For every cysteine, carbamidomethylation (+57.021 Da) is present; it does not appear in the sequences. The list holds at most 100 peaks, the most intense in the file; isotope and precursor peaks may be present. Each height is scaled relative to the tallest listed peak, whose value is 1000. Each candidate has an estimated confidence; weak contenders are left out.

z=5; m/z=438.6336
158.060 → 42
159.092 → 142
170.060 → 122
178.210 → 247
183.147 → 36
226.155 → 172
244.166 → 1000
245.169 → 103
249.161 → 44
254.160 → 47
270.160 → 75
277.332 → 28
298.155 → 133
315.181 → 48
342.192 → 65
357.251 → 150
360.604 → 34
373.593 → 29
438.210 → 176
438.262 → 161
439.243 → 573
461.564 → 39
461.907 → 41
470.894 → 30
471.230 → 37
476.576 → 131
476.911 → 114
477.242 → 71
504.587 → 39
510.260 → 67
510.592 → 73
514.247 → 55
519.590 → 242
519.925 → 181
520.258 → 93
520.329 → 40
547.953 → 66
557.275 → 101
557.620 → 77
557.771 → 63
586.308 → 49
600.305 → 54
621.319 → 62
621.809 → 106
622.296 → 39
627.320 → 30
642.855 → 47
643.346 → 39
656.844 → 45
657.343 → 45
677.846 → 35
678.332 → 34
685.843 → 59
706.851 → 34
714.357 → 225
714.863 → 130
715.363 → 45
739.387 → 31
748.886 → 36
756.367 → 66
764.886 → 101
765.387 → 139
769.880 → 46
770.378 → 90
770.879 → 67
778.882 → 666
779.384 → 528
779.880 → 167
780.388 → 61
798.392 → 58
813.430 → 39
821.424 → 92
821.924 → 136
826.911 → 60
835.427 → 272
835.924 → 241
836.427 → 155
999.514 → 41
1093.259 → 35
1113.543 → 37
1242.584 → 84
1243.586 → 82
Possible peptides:
1. WKDSLEFRHIDELYLPK | 99%
Modified residues: none; Matched intensity: 59%; Bond coverage: 8 of 16; Order not fixed by the main ion series: W1-K2, D3-H9, P16-K17
Peak annotations:
159.092 → imm W
226.155 → y2-H2O
244.166 → y2
245.169 → y2 iso1
298.155 → b2-NH3
315.181 → b2
357.251 → y3
476.576 → b11^3+
476.911 → b11^3+ iso1
477.242 → b11^3+ iso2
519.590 → b12^3+
519.925 → b12^3+ iso1
520.258 → b12^3+ iso2
557.275 → b13^3+
600.305 → b9^2+
656.844 → b10^2+
657.343 → b10^2+ iso1
714.357 → b11^2+
714.863 → b11^2+ iso1
715.363 → b11^2+ iso2
769.880 → b12-H2O^2+
770.378 → b12-NH3^2+
770.879 → b12-NH3^2+ iso1
778.882 → b12^2+
779.384 → b12^2+ iso1
779.880 → b12^2+ iso2
780.388 → b12^2+ iso3
826.911 → b13-NH3^2+
835.427 → b13^2+
835.924 → b13^2+ iso1
836.427 → b13^2+ iso2

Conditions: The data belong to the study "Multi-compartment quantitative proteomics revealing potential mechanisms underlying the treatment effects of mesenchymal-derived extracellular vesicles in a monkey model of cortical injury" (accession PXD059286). The sample analysed here came from Macaca mulatta. Recorded for this sample: material: depleted plasma; health: cortical injury of primary motor cortex; time: 14 days after injury (before second infusion). The digest was prepared with trypsin. Spectra were recorded on Orbitrap Fusion Lumos using HCD fragmentation.